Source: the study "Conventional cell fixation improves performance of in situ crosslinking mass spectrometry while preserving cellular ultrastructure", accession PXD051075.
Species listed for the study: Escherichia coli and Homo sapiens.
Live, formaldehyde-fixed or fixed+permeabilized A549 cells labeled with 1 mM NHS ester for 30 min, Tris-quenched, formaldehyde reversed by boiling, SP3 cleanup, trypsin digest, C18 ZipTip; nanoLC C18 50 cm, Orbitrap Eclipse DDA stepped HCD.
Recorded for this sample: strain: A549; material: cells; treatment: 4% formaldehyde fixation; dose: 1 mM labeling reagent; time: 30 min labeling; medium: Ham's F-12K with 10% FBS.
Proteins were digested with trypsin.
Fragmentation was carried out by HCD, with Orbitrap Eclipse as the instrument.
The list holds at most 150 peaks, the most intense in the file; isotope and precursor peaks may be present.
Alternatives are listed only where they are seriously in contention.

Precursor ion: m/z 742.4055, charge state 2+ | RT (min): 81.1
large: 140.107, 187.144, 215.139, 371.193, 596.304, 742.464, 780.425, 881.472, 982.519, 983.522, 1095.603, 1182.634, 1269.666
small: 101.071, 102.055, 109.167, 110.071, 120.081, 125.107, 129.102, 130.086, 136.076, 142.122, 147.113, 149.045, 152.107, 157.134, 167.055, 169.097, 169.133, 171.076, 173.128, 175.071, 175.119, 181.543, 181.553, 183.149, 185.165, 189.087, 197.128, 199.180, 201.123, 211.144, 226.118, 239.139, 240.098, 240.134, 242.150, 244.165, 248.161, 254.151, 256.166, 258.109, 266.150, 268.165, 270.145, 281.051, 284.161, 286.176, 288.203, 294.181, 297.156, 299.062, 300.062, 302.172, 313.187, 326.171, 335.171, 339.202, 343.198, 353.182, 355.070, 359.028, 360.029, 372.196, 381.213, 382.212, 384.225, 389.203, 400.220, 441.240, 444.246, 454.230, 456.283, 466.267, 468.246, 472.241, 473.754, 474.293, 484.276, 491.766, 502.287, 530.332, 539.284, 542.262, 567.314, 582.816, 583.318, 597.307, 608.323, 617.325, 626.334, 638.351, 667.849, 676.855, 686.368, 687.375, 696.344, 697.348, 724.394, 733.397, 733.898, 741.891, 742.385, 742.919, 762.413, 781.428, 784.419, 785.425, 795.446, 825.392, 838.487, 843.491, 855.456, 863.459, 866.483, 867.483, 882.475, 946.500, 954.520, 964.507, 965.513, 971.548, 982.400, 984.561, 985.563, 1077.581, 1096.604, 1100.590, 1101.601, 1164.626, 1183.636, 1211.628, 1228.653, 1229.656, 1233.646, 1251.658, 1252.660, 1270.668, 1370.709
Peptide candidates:
1. LTSSLTTK(+56.03)GASSFK, probability 90%
Modified residues: propionylation on K8
Molecular formula: C65H110N16O23
Bond coverage: 13 of 13
Species: Homo sapiens
Neutral mass: 1482.796 Da
Peak annotations:
120.081 imm. F
129.102 y_1-H2O+
130.086 y_1-NH3+
147.113 y_1+
171.076 int. TS-H2O
173.128 int. SL-CO
175.071 int. SS
187.144 a_2+
189.087 int. TS
197.128 b_2-H2O+
201.123 int. SL
215.139 b_2+
242.150 int. K(+56.03)G
268.165 int. TK(+56.03)-H2O
284.161 b_3-H2O+
286.176 int. TK(+56.03)
294.181 y_2+
302.172 b_3+
313.187 int. K(+56.03)GA
343.198 int. TK(+56.03)G
371.193 b_4-H2O+
372.196 b_4-H2O+ isotope
381.213 y_3+
389.203 b_4+
400.220 int. K(+56.03)GAS
441.240 y_8++
444.246 int. TTK(+56.03)G
468.246 y_4+
474.293 a_5+
484.276 b_5-H2O+
491.766 y_9++
502.287 b_5+
539.284 y_5+
582.816 y_11-H2O++
583.318 y_11-H2O++ isotope
596.304 y_6+
597.307 y_6+ isotope
626.334 y_12-H2O++
676.855 y_13-H2O++
686.368 b_7-H2O+
733.397 prec-H2O++
733.898 prec-H2O++ isotope
762.413 y_7-H2O+
780.425 y_7+
781.428 y_7+ isotope
863.459 y_8-H2O+
881.472 y_8+
882.475 y_8+ isotope
964.507 y_9-H2O+
965.513 y_9-H2O+ isotope
982.519 y_9+
983.522 y_9+ isotope
1095.603 y_10+
1096.604 y_10+ isotope
1164.626 y_11-H2O+
1182.634 y_11+
1183.636 y_11+ isotope
1251.658 y_12-H2O+
1252.660 y_12-H2O+ isotope
1269.666 y_12+
1270.668 y_12+ isotope
1370.709 y_13+